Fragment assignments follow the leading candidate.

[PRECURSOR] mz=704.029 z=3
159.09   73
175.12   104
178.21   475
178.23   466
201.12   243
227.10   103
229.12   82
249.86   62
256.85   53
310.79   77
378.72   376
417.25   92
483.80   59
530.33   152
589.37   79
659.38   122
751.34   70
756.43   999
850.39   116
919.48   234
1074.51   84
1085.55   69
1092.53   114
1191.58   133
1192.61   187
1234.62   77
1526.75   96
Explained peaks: y1+ (175.12); y3+ (417.25); y4+ (530.33); y5+ (659.38); y6+ (756.43); y6++ (378.72); y7+ (919.48); y10+ (1234.62); y12+ (1526.75); b2+ (229.12); b8+ (1092.53); b9+ (1191.58); b8-H2O+ (1074.51); a2+ (201.12); internal-PE (227.10)
Putative peptide: DIIK(+114.04)EYTDVYPEIIER - 99%
PTMs: a diglycine remnant of ubiquitin on K4 | Chemical formula: C95H148N22O32 | Matched intensity: 63% | Bonds covered: 10 of 15

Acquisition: In terms of species, the sample is from Homo sapiens. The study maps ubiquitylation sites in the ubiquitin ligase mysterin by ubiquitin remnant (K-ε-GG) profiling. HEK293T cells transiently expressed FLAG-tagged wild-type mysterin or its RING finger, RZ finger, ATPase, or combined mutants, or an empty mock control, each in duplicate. The sample: strain: HEK293T; material: cells; genotype: mysterin RZ finger mutant (H4509A) overexpression; extract: K-ε-GG ubiquitin remnant peptide enrichment. Cleaved with trypsin. Recorded with HCD fragmentation (instrument: Orbitrap Fusion Lumos).